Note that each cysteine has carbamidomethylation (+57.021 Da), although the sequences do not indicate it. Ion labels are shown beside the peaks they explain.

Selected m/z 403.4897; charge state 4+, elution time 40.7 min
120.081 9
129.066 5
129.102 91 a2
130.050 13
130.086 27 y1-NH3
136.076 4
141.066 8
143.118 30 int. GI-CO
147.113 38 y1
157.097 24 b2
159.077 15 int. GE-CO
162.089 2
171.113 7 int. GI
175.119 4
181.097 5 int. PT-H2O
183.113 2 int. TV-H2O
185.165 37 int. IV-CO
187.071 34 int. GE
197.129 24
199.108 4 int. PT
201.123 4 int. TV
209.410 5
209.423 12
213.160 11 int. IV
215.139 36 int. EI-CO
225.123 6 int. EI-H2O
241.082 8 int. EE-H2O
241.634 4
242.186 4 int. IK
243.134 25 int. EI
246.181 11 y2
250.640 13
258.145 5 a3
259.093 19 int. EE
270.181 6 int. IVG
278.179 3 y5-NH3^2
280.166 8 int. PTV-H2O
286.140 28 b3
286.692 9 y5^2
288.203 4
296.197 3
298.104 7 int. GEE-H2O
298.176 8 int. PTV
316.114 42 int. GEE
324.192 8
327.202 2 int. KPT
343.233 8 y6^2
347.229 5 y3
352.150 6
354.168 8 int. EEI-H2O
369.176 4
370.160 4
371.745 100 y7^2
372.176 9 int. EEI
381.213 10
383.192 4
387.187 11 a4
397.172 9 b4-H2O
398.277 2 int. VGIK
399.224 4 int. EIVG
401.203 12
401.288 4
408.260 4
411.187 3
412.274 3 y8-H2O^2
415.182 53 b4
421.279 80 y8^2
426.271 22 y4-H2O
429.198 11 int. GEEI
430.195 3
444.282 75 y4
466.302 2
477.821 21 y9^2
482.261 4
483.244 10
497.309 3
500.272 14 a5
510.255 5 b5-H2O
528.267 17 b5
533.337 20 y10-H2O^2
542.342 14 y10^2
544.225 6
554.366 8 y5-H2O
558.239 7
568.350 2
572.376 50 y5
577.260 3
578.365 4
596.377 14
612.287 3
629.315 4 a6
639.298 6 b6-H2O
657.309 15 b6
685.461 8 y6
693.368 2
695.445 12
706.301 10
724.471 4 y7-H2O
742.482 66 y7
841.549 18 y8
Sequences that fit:
1) VGEEIEIVGIKPTVK	high
PTMs: none | Precursor error: +0.4 ppm | Matched intensity: 83% | Protein: Elongation factor Tu (tuf1, Q0K5Z9) | Protein's organism: Cupriavidus necator

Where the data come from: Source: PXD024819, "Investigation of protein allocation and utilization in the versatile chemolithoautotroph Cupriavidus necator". The origin of the sample is Cupriavidus necator H16. The enzyme used for digestion was trypsin. Peptides were fragmented with HCD and the spectra were recorded on Q Exactive HF.